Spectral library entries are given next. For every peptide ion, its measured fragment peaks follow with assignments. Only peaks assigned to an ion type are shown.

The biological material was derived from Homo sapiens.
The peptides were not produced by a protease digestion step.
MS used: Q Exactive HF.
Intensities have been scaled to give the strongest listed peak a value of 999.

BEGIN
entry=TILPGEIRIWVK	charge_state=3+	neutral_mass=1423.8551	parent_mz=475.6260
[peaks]
187.143 : 999 "a2"
549.324 : 373 "y9^2"
215.138 : 252 "b2"
147.112 : 162 "y1"
129.102 : 160 "y1-H2O"
1000.588 : 142 "y8"
130.086 : 114 "y1-NH3"
155.081 : 57 "PG internal"
1097.640 : 56 "y9"
246.179 : 54 "y2"
605.865 : 50 "y10^2"
814.528 : 41 "y6"
183.148 : 41 "LP-CO internal"
159.091 : 40 "immonium W"
366.551 : 38 "y9^3"
284.122 : 37 "PGE internal"
666.391 : 33 "PGEIRI internal"
553.303 : 27 "PGEIR internal"
540.814 : 25 "y9-NH3^2"
943.567 : 24 "y7"
500.796 : 20 "y8^2"
211.143 : 20 "LP internal"
127.086 : 15 "PG-CO internal"
197.127 : 14 "b2-H2O"
701.441 : 14 "y5"
END
Est. probability: 0.99